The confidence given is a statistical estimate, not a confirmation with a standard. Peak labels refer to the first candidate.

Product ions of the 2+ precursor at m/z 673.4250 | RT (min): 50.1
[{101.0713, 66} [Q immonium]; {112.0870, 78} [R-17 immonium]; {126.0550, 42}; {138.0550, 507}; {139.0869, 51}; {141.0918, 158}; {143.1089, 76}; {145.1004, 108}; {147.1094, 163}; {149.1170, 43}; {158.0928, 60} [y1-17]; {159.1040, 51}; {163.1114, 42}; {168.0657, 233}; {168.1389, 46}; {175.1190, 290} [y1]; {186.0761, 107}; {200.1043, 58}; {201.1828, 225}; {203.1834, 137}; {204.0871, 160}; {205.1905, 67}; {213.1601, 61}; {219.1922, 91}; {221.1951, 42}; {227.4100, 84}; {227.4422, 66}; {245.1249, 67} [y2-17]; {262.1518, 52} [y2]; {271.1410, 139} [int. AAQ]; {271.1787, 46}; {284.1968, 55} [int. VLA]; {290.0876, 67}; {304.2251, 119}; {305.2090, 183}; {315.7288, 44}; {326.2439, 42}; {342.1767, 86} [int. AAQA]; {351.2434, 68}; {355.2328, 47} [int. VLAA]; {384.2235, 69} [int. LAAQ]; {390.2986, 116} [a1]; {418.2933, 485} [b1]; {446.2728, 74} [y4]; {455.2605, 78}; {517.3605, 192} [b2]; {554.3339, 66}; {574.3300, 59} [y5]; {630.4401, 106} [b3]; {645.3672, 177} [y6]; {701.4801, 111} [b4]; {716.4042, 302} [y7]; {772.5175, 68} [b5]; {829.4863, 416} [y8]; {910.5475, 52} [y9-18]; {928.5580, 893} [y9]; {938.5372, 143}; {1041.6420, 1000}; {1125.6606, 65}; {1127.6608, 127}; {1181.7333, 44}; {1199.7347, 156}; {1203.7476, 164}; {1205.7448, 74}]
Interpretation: (itraq8)-IVLAAQAISR - 99%
Modified residues: an iTRAQ 8-plex tag on the N-terminus
Theoretical neutral mass: 1344.8396 Da
Precursor mass error: -3.1 ppm
Explained intensity: 44%
Cleavages seen: 8 of 9
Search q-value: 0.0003
Organism: Capra hircus
Order not fixed by the main ion series: A7-I8

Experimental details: Sample origin: Capra hircus. Experimental condition: strain: Anhui white goat; material: ovary; itraq mix: prepubertal and pubertal ovaries. Protein cleavage by trypsin. Acquired on Q Exactive HF.